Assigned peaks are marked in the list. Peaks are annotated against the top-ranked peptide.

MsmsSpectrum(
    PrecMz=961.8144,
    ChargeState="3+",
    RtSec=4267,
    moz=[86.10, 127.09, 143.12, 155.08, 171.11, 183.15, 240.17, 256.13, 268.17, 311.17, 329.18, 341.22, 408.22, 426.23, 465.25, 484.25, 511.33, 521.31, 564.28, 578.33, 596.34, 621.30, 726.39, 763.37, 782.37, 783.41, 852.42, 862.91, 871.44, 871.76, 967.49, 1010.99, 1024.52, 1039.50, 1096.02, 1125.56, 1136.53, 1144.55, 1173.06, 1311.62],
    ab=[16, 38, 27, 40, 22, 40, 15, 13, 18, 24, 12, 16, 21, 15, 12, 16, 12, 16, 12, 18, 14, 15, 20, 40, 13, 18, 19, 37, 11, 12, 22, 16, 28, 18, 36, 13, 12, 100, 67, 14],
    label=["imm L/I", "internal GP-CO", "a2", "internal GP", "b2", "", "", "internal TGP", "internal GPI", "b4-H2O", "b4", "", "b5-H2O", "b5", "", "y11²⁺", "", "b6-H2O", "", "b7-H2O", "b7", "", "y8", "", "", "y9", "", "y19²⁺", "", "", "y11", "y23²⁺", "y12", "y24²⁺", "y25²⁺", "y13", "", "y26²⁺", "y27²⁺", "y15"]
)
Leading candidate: GITGPIGPP(ox)GPAGAP(ox)GDKGETGPSGPAGPTGAR - 20%; alternatively GLTGPIGPP(ox)GPAGAP(ox)GDKGETGPSGPAGPTGAR - 20%; alternatively something else - 60%
Precursor neutral mass: 2882.421 Da

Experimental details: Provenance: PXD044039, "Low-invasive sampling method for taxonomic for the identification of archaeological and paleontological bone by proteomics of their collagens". The study tests a low-invasive bone sampling method using dermatological skin tape-discs, compared with bag, eraser, swab, buffer and destructive sampling, for collagen-based taxonomic identification of archaeological and paleontological bones. Bone micro-powder is digested and analysed by MALDI FTICR MS and LC-MS/MS. Sample conditions: material: bone. Proteins were digested with trypsin. Run on Q Exactive Plus.